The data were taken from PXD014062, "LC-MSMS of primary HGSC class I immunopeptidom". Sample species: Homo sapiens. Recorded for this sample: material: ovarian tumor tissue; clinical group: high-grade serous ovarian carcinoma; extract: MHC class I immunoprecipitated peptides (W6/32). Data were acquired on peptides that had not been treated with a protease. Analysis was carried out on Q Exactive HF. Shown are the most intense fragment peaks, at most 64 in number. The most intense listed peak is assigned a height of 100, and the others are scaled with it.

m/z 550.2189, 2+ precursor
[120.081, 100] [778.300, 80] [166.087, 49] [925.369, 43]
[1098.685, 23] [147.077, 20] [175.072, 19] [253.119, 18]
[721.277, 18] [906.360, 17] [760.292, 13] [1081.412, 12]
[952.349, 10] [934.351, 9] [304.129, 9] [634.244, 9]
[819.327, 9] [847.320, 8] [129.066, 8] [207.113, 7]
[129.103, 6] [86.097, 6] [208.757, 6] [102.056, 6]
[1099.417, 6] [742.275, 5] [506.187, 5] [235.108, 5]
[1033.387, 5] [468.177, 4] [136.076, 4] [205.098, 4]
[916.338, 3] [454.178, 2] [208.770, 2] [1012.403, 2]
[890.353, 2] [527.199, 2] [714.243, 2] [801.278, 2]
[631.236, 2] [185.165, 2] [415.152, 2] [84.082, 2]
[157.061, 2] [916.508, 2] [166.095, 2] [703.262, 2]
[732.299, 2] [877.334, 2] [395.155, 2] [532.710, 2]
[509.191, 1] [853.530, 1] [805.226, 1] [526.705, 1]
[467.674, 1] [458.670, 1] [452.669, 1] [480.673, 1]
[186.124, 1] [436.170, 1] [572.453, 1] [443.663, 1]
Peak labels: 166.087 = y1, 253.119 = y2, 778.300 = y7, 1012.403 = y9, 235.108 = b2, 732.299 = b7, 847.320 = b8, 934.351 = b9, 467.674 = b9^2, 760.292 = y7-H2O, 304.129 = b3-H2O, 916.338 = b9-H2O, 458.670 = b9-H2O^2, 207.113 = a2, 819.327 = a8, 906.360 = a9, 102.056 = Imm-E, 120.081 = Imm-F
Match: SFSHSEGDSF
Posterior probability: 0.99
Modifications: none | Elemental formula: C47H62N12O19 | Precursor error: -2.0 ppm | Share of listed intensity explained: 57% | Cleavages seen: 6 of 9 | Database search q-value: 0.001 | Protein's organism: Homo sapiens | Precursor neutral mass: 1098.423 Da | Order not fixed by the main ion series: H4-G7